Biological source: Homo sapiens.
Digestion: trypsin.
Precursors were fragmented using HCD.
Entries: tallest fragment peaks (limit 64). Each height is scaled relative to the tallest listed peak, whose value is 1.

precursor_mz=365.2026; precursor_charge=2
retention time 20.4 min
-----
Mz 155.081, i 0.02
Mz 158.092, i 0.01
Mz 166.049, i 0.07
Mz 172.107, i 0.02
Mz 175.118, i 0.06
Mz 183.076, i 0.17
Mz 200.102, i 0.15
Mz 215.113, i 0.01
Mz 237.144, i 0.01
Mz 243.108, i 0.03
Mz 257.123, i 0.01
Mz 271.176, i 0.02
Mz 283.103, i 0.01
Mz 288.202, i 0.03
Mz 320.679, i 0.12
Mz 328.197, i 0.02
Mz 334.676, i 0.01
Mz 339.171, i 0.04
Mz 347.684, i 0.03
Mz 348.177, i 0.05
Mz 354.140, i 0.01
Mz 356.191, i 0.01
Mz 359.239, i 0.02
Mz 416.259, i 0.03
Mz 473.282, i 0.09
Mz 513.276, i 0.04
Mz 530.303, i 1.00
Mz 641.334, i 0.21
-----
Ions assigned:
m/z 158.092: y1-17
m/z 172.107: a2
m/z 175.118: y1
m/z 183.076: b2-17
m/z 200.102: b2
m/z 237.144: y5^2+
m/z 243.108: int QGG
m/z 257.123: b3
m/z 271.176: y2-17
m/z 288.202: y2
m/z 354.140: b5-17
m/z 359.239: y3
m/z 416.259: y4
m/z 473.282: y5
m/z 513.276: y6-17
m/z 530.303: y6
m/z 641.334: y7-17
Possible sequences:
- AQGGGALR, probability 99%
Molecular formula: C29H52N12O10
Calculated mass: 728.3929 Da
Error: -3.1 ppm
Bonds covered: 6 of 7
Protein: Brain-specific serine protease 4 (PRSS22, Q9GZN4)
Species: Homo sapiens
Measured neutral mass: 728.391 Da